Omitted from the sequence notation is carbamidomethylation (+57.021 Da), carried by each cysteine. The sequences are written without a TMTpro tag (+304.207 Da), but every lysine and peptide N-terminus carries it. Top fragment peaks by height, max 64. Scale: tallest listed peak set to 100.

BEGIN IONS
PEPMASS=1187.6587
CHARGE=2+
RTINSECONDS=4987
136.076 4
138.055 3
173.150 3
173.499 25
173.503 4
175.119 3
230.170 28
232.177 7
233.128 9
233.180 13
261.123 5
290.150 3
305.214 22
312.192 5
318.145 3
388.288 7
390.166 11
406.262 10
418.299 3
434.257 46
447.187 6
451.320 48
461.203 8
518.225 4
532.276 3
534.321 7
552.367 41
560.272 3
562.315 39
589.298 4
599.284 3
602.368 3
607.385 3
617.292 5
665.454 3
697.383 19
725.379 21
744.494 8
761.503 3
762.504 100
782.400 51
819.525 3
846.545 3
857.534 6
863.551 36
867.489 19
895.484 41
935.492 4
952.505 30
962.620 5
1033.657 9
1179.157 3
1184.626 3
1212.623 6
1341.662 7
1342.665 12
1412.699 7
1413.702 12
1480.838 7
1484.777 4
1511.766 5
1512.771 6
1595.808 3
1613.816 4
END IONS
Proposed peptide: EQYGLGPYEAVTPLTK (99%)
Mods: only the fixed ones | Elemental formula: C97[13C]14H174N20[15N]4O32 | Backbone bonds with an ion: 14 of 15 | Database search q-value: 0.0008 | Order not fixed by the main ion series: P7-Y8
Explained peaks:
762.504 → y4
782.400 → b4
451.320 → y1
434.257 → b1
895.484 → b5
552.367 → y2
562.315 → b2
863.551 → y5
952.505 → b6
305.214 → cleaved tag
725.379 → b3
697.383 → a3
867.489 → a5
1413.702 → b10 M+1
390.166 → int(PYE)
406.262 → a1
233.128 → int(PY-28)
1033.657 → y7
744.494 → y4-18
461.203 → int(PYEA)
1412.699 → b10
1341.662 → b9
534.321 → a2
1512.771 → b11 M+1
1212.623 → b8
447.187 → int(GPYE)
312.192 → int(TPL)
962.620 → y6
1511.766 → b11
261.123 → int(PY)
136.076 → imm. Y
318.145 → int(GPY)
1184.626 → a8
1179.157 → parent-17(2+)
560.272 → int(PYEAV)
665.454 → y3

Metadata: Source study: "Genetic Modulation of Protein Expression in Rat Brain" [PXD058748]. Sample organism: Rattus norvegicus. The peptides come from proteins digested with trypsin. Which instrument and fragmentation? Orbitrap Fusion and HCD.